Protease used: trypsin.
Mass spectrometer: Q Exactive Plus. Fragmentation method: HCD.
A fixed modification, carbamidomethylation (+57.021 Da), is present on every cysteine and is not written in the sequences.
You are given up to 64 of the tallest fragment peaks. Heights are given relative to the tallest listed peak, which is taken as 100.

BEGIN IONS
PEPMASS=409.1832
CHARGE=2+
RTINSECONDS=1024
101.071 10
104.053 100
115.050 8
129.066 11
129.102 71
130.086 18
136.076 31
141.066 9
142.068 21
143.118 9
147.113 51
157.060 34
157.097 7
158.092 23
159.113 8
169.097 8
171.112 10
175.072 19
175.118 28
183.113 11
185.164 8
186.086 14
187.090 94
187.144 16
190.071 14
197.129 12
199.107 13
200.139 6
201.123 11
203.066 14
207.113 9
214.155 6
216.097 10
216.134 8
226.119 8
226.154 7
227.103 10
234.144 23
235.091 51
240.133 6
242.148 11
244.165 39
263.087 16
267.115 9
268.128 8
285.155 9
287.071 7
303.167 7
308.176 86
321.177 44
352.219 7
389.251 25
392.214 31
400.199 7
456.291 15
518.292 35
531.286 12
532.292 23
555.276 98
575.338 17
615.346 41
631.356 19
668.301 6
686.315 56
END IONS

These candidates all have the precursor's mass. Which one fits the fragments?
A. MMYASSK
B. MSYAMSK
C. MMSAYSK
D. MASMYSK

Which one? A, MMYASSK. The b and y ions that match come to 7 for A, 3 for B, 5 for C and 3 for D.

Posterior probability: 99%
Fragment ions: 104.053 [imm M] | 129.102 [y1-H2O] | 130.086 [y1-NH3] | 136.076 [imm Y] | 147.113 [y1] | 216.134 [y2-H2O] | 234.144 [y2] | 235.091 [a2] | 263.087 [b2] | 303.167 [y3-H2O] | 321.177 [y3] | 392.214 [y4] | 555.276 [y5] | 668.301 [y6-H2O] | 686.315 [y6]